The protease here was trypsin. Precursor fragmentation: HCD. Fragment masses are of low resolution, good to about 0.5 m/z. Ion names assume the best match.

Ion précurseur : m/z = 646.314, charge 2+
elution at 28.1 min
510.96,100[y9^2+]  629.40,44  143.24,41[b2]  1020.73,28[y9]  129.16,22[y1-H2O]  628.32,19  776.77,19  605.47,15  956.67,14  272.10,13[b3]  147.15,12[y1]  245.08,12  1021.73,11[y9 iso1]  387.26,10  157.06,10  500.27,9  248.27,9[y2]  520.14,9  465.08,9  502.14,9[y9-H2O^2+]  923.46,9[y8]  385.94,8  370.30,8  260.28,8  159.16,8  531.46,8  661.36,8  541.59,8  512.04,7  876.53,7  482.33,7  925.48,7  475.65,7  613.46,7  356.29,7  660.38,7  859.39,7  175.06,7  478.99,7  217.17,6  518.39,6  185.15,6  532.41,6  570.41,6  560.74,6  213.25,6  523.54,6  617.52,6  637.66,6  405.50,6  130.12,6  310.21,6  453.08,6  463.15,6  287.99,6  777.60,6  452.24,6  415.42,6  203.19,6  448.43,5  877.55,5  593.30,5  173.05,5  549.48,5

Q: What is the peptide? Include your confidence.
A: AAEPM[Oxidation]EGTQLTK
Confidence: secure, 99%

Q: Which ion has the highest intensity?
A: m/z 510.96 is y9^2+: the last 9 residues (PMEGTQLTK), charge 2+.

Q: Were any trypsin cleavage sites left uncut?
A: It has none.